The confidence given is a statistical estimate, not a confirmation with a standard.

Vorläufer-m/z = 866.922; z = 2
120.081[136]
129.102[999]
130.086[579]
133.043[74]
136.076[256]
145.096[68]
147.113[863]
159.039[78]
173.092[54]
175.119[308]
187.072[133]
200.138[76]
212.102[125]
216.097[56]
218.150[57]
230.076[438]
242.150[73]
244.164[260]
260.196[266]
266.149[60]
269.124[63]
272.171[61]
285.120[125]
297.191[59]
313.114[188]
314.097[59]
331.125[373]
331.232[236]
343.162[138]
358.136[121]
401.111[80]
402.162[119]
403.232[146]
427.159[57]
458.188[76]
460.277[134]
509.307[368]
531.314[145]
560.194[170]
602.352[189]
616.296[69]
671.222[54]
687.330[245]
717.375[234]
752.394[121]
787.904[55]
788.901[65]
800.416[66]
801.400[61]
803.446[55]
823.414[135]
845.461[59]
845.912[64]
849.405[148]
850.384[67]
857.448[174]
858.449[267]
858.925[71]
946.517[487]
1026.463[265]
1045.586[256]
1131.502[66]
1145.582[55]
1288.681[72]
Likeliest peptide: [Carbamyl]-DATNDQVTKDAAEAIK
Conf.: 99%
Elemental formula: C70H117N21O30
Cleavages seen: 15 of 15
Source protein: Isocitrate dehydrogenase [NADP] cytoplasmic (IDH1, O75874)
Protein positions: 50-65
Measured neutral mass: 1731.829 Da
Residues the ladder does not order: none
Peak annotations:
- 147.113: y1
- 260.196: y2
- 331.232: y3
- 460.277: y4
- 531.314: y5
- 602.352: y6
- 717.375: y7
- 845.461: y8
- 946.517: y9
- 1045.586: y10
- 1288.681: y12
- 752.394: y14 2+
- 787.904: y15 2+
- 159.039: b1
- 230.076: b2
- 331.125: b3
- 560.194: b5
- 1131.502: b10
- 129.102: y1-H2O
- 130.086: y1-NH3
- 313.114: b3-H2O
- 427.159: b4-H2O
- 671.222: b6-NH3
- 145.096: int(AT-CO)
- 173.092: int(AT)
- 187.072: int(DA)
- 216.097: int(TN)
- 343.162: int(DQV)
- 358.136: int(NDQ)
- 402.162: int(ATND)

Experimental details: The biological material was derived from Homo sapiens. Experimental condition: material: lung tissue; clinical group: lung squamous cell carcinoma tumor; method: label-free LC-MS/MS, Q Exactive, basic reversed-phase fractionation; fraction: bRPLC fraction 11. Digest: trypsin. The spectra were recorded with HCD fragmentation.